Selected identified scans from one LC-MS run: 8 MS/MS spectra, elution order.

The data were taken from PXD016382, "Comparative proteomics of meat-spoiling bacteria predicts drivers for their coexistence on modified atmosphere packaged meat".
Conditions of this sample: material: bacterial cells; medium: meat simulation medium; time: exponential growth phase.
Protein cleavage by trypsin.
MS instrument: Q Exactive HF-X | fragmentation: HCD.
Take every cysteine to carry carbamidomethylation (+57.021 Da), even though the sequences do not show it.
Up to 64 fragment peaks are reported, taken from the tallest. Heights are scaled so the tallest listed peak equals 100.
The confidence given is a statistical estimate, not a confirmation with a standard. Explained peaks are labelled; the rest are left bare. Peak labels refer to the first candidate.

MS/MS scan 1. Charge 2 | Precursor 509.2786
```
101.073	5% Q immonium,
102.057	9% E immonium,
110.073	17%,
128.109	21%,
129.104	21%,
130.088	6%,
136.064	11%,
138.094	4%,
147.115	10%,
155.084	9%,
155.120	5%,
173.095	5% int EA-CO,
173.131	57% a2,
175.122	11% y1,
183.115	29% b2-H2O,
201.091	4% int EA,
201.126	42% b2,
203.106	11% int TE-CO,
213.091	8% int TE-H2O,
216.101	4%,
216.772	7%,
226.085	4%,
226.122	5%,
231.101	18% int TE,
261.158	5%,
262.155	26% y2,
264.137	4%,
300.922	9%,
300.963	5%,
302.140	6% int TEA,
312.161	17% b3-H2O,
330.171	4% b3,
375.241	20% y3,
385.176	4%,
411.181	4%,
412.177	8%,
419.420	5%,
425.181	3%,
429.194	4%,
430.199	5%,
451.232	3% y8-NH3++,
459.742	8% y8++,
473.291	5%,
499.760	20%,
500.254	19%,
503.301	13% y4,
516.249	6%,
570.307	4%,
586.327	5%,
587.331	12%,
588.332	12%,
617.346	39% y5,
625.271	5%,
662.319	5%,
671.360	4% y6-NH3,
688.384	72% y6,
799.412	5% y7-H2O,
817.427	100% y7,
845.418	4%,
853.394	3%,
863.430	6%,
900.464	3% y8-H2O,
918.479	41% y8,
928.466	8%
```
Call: VTEANQISR (prob. 0.99)

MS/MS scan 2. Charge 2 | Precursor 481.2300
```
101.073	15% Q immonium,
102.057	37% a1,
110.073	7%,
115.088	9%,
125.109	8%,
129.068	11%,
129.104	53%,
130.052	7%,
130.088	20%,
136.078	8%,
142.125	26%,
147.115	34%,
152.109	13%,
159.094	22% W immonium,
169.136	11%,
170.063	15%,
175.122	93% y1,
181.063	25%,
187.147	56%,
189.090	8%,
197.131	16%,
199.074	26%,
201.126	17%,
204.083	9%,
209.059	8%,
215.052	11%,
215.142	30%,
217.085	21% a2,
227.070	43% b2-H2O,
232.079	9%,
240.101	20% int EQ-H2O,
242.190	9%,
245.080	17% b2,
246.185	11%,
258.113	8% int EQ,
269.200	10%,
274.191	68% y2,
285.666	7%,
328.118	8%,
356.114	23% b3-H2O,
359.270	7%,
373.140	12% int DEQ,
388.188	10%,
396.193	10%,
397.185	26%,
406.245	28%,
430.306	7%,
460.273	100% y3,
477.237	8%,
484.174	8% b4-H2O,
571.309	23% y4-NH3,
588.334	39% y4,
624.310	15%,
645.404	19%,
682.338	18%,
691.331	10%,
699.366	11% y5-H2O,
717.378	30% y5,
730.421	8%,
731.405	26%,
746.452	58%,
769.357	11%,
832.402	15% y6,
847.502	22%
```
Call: EDEQWVR (prob. 0.99)

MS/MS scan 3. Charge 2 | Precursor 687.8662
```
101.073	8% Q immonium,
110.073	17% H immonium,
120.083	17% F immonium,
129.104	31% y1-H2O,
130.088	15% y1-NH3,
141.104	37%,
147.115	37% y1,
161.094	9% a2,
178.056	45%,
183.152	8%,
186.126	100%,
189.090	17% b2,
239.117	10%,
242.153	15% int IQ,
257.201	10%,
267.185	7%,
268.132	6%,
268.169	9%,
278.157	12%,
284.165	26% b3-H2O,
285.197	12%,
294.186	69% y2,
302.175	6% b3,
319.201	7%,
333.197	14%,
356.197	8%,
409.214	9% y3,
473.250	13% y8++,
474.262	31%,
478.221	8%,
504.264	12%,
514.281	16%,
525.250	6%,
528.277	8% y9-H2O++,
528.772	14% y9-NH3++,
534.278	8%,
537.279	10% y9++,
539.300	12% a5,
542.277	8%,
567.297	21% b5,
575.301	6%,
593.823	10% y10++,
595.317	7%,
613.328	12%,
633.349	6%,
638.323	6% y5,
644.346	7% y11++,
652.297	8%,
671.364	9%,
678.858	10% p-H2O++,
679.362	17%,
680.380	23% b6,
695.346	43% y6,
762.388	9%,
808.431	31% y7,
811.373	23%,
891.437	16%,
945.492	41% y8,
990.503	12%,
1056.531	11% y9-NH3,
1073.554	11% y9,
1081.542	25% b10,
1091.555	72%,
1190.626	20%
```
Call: STIQHLGTQDFK (prob. 0.99)

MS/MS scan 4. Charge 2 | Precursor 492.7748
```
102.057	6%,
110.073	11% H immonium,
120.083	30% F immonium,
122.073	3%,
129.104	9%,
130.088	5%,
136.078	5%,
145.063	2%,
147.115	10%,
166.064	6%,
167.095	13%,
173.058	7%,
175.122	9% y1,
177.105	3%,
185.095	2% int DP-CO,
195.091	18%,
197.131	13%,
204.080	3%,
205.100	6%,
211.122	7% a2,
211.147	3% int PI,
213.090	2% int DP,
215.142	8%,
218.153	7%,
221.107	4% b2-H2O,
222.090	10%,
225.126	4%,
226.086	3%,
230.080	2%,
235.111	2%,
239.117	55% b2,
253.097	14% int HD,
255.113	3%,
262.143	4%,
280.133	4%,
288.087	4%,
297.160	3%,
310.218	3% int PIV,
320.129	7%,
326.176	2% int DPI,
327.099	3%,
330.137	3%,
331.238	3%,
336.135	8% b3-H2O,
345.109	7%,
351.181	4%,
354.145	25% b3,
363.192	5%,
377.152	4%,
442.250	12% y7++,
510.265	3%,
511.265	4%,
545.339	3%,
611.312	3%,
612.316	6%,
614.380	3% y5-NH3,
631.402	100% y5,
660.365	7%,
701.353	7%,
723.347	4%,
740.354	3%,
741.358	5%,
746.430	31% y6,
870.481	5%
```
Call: THDPIVFR (prob. 0.98)

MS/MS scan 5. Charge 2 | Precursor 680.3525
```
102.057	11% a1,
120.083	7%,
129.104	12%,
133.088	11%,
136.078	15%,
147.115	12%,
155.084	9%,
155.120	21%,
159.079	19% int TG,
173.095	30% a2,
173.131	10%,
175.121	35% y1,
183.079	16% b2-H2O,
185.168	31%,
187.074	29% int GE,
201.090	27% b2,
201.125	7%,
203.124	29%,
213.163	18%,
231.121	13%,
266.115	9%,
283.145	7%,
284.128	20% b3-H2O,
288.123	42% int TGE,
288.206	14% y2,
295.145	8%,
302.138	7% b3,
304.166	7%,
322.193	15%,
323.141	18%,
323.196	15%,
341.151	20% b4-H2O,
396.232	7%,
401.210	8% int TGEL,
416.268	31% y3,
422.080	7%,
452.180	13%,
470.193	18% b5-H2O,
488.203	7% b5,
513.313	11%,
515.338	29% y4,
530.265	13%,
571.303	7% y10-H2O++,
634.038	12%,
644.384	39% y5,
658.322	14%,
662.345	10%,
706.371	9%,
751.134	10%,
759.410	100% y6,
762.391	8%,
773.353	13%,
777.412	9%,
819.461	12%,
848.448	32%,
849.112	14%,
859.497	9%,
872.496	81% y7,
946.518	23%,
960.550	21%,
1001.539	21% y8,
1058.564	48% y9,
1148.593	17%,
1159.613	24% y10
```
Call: EATGELDEVQIR (prob. 0.99)

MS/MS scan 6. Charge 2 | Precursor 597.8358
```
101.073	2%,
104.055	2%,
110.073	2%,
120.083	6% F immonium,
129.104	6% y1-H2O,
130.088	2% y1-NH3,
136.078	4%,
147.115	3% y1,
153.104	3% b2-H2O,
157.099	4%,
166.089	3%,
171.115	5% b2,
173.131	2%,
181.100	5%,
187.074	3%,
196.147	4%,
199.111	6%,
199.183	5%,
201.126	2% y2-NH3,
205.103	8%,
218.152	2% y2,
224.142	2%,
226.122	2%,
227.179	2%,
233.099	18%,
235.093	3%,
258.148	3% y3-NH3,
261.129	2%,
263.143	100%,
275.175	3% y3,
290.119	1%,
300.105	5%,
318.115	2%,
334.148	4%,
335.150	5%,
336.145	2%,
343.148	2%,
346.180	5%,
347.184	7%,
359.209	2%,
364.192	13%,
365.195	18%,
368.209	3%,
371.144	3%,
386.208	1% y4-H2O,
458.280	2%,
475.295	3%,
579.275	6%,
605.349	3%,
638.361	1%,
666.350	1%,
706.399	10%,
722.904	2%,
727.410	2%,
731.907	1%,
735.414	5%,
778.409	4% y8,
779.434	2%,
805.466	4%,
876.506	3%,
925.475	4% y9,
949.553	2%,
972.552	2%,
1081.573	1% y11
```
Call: IGVFSSISEGAK (prob. 0.90)
Probably mixed in: EGMAVTFVSPR/2 at m/z 597.31, with b2 187.074, b3 318.115, y3 359.209, y4 458.280, y5 605.349, y6 706.399, y7 805.466, y8 876.506

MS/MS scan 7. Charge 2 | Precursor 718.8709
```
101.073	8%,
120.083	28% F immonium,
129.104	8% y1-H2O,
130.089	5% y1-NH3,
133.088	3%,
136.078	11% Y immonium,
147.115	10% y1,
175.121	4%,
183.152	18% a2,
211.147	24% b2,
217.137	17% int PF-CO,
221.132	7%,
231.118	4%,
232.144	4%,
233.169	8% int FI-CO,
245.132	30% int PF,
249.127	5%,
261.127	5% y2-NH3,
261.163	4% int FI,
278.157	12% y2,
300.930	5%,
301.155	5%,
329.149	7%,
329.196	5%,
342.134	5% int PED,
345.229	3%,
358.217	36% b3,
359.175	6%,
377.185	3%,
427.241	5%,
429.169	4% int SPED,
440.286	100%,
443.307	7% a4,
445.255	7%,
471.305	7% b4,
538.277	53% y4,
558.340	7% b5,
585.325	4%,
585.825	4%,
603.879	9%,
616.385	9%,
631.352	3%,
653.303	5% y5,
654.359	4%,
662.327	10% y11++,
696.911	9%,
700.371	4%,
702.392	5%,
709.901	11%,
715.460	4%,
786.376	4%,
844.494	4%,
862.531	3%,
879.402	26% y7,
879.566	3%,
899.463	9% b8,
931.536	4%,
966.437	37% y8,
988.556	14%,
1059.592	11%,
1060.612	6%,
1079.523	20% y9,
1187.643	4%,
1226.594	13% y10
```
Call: LPFISPEDPYMK (prob. 0.99)

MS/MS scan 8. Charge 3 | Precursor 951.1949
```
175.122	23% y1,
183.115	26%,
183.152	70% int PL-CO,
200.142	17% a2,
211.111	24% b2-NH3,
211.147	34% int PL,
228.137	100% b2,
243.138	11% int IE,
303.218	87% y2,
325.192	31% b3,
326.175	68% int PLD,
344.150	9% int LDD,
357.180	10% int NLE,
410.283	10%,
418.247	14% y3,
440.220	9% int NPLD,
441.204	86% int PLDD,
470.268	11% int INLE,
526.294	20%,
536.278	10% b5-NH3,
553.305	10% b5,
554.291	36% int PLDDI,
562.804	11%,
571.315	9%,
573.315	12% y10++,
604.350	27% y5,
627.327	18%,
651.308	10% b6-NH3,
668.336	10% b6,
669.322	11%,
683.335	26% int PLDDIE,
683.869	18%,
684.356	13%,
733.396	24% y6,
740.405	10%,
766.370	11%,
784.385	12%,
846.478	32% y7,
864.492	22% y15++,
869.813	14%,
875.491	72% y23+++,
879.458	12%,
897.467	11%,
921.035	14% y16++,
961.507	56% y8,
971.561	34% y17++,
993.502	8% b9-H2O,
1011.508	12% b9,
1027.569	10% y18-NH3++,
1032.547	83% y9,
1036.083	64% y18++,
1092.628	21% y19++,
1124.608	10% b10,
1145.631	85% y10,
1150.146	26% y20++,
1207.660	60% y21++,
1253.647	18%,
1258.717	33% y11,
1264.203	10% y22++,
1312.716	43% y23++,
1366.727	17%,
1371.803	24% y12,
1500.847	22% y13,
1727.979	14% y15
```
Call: INPLDDIETINLELILADLESVDKR (prob. 0.99)